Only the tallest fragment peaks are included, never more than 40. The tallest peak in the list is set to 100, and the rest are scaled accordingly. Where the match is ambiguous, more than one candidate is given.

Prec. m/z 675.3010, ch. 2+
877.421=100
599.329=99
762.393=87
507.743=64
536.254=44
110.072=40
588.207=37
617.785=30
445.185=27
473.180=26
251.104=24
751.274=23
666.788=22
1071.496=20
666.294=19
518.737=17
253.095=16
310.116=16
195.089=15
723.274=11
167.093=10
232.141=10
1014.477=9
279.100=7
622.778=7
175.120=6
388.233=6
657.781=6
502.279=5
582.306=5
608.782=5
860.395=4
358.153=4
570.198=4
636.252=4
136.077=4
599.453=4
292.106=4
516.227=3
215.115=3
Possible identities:
1. DYGHDYPNGVGR (99%)
Elemental formula: C58H80N18O20; Calculated mass: 1348.5796 Da; Precursor error: +5.8 ppm; Bonds covered: 10 of 11; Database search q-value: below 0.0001
Peak identities:
175.12,y1
232.14,y2
388.23,y4
502.28,y5
599.33,y6
762.39,y7
877.42,y8
1014.48,y9
507.74,y9++
1071.50,y10
536.25,y10++
617.79,y11++
279.10,b2
473.18,b4
588.21,b5
751.27,b6
215.12,y2-NH3
582.31,y6-NH3
860.40,y8-NH3
608.78,y11-H2O++
570.20,b5-H2O
251.10,a2
445.19,a4
723.27,a6
666.29,precursor-H2O++
666.79,precursor-NH3++
167.09,GH-CO internal
195.09,GH internal
253.10,HD internal
310.12,GHD internal
358.15,YGH internal
110.07,imm. H
136.08,imm. Y

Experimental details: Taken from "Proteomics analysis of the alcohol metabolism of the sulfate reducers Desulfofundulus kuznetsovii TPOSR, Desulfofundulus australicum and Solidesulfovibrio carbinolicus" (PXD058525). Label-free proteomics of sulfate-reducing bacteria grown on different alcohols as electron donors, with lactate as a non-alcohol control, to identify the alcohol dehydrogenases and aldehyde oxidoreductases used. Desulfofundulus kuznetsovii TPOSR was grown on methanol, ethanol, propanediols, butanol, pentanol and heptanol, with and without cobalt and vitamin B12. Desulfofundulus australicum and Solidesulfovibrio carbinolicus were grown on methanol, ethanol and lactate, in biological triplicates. Conditions of this sample: material: cells; genotype: wild type; treatment: electron donor: methanol; dose: 20 mM; medium: sulfate basal medium with cobalt and vitamin B12; time: mid-exponential phase. The sample was digested using trypsin. MS2 spectra: HCD, acquired on Orbitrap Exploris 480.